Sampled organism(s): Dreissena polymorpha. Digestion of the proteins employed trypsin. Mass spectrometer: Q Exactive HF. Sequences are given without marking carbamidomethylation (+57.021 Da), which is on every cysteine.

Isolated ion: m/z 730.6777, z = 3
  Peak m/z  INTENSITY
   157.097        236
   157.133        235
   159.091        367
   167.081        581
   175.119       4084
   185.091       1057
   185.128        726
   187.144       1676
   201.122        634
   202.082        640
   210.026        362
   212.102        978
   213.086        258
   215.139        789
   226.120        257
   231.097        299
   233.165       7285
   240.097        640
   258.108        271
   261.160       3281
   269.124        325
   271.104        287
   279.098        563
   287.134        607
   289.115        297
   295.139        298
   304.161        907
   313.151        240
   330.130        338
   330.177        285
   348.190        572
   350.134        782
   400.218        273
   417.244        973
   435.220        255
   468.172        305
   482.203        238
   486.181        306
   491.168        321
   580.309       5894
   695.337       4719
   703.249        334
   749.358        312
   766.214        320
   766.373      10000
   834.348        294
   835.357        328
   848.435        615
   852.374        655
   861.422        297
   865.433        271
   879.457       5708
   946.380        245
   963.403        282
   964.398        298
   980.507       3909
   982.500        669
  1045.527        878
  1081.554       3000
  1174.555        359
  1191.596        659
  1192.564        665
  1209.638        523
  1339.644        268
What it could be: {"FLSSNSDTEQTTLADYIER": "99%"}
Theoretical neutral mass: 2189.0124 Da | Error: -0.5 ppm | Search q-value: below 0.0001 | Species: Dreissena polymorpha | Observed mass: 2189.011 Da
Peak annotations:
* 157.133 = int. LA-CO
* 175.119 = y1
* 185.128 = int. LA
* 187.144 = int. TL-CO
* 201.122 = int. LS
* 202.082 = int. SN
* 213.086 = int. TE-H2O
* 215.139 = int. TL
* 231.097 = int. TE
* 233.165 = a2
* 240.097 = int. EQ-H2O
* 258.108 = int. EQ
* 261.160 = b2
* 271.104 = int. SSN-H2O
* 279.098 = int. DY
* 287.134 = y2-NH3
* 289.115 = int. SSN
* 304.161 = y2
* 330.177 = b3-H2O
* 348.190 = b3
* 350.134 = int. ADY
* 400.218 = y3-NH3
* 417.244 = y3
* 435.220 = b4
* 580.309 = y4
* 695.337 = y5
* 766.373 = y6
* 852.374 = b8
* 879.457 = y7
* 963.403 = b9-H2O
* 964.398 = b9-NH3
* 980.507 = y8
* 1081.554 = y9
* 1191.596 = y10-H2O